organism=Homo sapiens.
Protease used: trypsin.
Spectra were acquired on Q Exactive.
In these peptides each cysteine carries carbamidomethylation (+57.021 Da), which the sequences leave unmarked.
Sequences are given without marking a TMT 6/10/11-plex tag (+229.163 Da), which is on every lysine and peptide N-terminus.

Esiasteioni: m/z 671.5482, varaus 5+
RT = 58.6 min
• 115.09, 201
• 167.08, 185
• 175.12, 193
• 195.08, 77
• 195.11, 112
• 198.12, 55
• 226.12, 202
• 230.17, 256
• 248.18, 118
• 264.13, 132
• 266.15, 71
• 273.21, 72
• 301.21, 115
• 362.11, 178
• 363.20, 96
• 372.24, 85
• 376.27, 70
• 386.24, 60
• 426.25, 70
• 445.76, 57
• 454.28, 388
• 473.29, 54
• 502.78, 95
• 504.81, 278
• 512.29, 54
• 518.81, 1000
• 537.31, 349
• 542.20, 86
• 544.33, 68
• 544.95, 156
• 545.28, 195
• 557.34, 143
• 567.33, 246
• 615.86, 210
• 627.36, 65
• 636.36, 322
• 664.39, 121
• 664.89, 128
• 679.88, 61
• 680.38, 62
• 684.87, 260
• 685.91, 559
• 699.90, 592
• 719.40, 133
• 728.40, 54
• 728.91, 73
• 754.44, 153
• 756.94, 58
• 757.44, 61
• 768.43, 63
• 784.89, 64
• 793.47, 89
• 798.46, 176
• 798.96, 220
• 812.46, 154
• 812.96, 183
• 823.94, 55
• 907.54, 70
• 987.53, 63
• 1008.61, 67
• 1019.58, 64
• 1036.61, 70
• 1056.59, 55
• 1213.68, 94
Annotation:
y1	175.12
internal-PP	195.11
internal-PQ-CO	198.12
internal-PQ	226.12
tag ion	230.17
internal-PPA	266.15
a1	273.21
b1	301.21
internal-PPS(+79.97)	362.11
internal-PPAP	363.20
b2	372.24
b6(2+)	386.24
b7-NH3(2+)	426.25
y8-NH3(2+)	445.76
y8(2+)	454.28
b3	473.29
b9(2+)	518.81
y10-H3PO4(2+)	537.31
b4	544.33
y5	557.34
b10(2+)	567.33
b11(2+)	615.86
y12-H3PO4(2+)	636.36
b12(2+)	664.39
b12(2+) M+1	664.89
b13(2+)	699.90
b6-NH3	754.44
y7-NH3	793.47
b15(2+)	812.46
b15(2+) M+1	812.96
y8	907.54
a9	1008.61
b9-NH3	1019.58
b9	1036.61
b11-NH3	1213.68
Peptide matches:
- AATAARPPAPPPAPQPPS(+79.97)PTPS(+79.97)PPRPTLAR [90%]
- AATAARPPAPPPAPQPPSPT(+79.97)PS(+79.97)PPRPTLAR [5%]
The doubt is over which residue is modified.
Chemical formula: C141[13C]4H236N41[15N]O45P2
Calculated mass: 3352.7050 Da
Error: -0.1 ppm
Intensity explained: 62%
Bonds covered: 14 of 29
Species: Homo sapiens